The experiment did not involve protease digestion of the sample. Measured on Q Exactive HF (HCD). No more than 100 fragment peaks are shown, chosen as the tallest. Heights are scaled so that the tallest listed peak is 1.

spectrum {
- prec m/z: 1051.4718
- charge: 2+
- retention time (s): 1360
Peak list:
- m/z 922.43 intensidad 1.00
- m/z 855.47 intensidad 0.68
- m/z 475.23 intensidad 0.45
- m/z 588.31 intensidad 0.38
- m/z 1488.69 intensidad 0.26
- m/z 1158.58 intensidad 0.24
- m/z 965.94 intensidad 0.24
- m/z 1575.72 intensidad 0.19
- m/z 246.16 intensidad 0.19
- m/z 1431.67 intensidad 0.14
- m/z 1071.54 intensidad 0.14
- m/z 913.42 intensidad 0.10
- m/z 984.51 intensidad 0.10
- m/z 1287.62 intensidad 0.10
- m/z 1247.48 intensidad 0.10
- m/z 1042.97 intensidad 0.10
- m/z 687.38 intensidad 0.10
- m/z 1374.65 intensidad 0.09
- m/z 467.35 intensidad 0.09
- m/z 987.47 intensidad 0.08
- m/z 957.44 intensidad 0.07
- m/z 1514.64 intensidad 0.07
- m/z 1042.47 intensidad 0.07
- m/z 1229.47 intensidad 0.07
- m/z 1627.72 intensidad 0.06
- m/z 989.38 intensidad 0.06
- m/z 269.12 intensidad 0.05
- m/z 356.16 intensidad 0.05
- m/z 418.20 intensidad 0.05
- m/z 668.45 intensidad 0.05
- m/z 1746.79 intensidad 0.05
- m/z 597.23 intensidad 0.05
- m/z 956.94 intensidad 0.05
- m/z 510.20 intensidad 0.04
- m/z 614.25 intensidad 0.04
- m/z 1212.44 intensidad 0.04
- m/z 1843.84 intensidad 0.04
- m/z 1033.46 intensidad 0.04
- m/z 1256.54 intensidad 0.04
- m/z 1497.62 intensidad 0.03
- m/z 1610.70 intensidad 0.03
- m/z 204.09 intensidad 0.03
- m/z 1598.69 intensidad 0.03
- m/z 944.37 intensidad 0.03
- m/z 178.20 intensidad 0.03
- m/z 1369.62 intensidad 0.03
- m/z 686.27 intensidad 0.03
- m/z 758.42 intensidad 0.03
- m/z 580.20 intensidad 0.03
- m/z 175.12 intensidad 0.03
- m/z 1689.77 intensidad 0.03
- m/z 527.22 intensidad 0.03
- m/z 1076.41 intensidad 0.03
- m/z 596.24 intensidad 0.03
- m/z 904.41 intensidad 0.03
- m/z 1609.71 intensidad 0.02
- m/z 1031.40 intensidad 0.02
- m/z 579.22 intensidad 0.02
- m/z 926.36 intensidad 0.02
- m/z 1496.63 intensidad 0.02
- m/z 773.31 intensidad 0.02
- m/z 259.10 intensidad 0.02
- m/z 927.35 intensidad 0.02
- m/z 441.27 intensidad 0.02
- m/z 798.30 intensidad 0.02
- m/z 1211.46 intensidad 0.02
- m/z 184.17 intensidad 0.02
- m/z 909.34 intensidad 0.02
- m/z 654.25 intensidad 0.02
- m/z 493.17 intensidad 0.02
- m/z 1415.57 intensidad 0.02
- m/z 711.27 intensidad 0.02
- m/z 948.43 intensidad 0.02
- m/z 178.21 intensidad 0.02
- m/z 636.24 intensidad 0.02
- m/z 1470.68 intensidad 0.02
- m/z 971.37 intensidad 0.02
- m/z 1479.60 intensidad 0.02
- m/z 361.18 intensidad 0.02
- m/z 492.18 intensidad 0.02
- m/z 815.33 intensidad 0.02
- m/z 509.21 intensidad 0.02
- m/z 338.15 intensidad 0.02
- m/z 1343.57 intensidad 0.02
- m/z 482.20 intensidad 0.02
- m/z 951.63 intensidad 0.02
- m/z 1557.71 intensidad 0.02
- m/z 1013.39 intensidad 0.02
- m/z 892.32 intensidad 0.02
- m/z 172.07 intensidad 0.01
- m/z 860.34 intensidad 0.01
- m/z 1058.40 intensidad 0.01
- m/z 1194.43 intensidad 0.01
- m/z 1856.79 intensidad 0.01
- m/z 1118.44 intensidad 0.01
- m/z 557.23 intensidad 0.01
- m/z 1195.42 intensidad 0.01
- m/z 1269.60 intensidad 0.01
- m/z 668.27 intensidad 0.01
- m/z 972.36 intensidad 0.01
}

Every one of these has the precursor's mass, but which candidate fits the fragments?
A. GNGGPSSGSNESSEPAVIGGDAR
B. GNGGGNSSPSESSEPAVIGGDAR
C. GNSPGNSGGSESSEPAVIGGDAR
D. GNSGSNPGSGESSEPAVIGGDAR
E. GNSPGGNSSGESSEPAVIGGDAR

C (GNSPGNSGGSESSEPAVIGGDAR).

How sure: very strong, 99%
Labelled peaks: 175.12: y1 +R, 246.16: y2 +A, 361.18: y3 +D, 418.20: y4 +G, 475.23: y5 +G, 588.31: y6 +I, 687.38: y7 +V, 758.42: y8 +A, 855.47: y9 +P, 984.51: y10 +E, 1071.54: y11 +S, 1158.58: y12 +S, 1287.62: y13 +E, 1374.65: y14 +S, 1431.67: y15 +G, 1488.69: y16 +G, 1575.72: y17 +S, 1689.77: y18 +N, 1746.79: y19 +G, 1843.84: y20 +P, 922.43: y20^2, 965.94: y21^2 +S, 172.07: b2 +GN, 259.10: b3 +S, 356.16: b4 +P, 527.22: b6 +GN, 614.25: b7 +S, 815.33: b10 +GGS, 944.37: b11 +E, 1031.40: b12 +S, 1118.44: b13 +S, 1247.48: b14 +E, 1415.57: b16 +PA, 1514.64: b17 +V, 1627.72: b18 +I, 1856.79: b21 +GGD, 1269.60: y13-18, 1470.68: y16-18, 1557.71: y17-18, 913.42: y20-18^2, 956.94: y21-18^2, 957.44: y21-17^2, 338.15: b4-18, 509.21: b6-18, 510.20: b6-17, 596.24: b7-18, 597.23: b7-17, 654.25: b8-17, 711.27: b9-17, 798.30: b10-17, 926.36: b11-18, 927.35: b11-17, 1013.39: b12-18, 1229.47: b14-18, 1496.63: b17-18, 1497.62: b17-17, 1609.71: b18-18, 1610.70: b18-17, 1042.47: precursor-18^2, 1042.97: precursor-17^2, 269.12: int. PGN